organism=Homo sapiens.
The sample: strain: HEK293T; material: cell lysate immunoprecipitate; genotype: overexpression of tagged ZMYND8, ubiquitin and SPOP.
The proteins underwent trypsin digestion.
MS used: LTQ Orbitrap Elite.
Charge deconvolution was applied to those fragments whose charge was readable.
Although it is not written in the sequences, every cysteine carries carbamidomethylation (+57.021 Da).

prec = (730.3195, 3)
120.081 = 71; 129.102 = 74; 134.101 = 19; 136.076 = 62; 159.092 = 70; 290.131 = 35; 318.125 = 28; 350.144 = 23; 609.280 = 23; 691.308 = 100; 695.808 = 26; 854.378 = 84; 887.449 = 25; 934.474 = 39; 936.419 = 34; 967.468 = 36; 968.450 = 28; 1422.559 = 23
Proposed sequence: MWKPGDECFALYWEDNK
Est. probability: 0.90
PTMs: only the fixed ones
Elemental formula: C100H137N23O29S2
Mass error: -1.2 ppm
Matched intensity: 74%
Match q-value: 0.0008
Protein's organism: Homo sapiens
Order not shown by the fragments: M1-W2, K3-A10, W13-K17
Identified fragments:
120.08: immonium F
129.10: y(1)-H2O
136.08: immonium Y
159.09: immonium W
290.13: a(2)
318.13: b(2)
691.31: y(5)
854.38: y(6)
936.42: y(15)(2+)
967.47: y(7)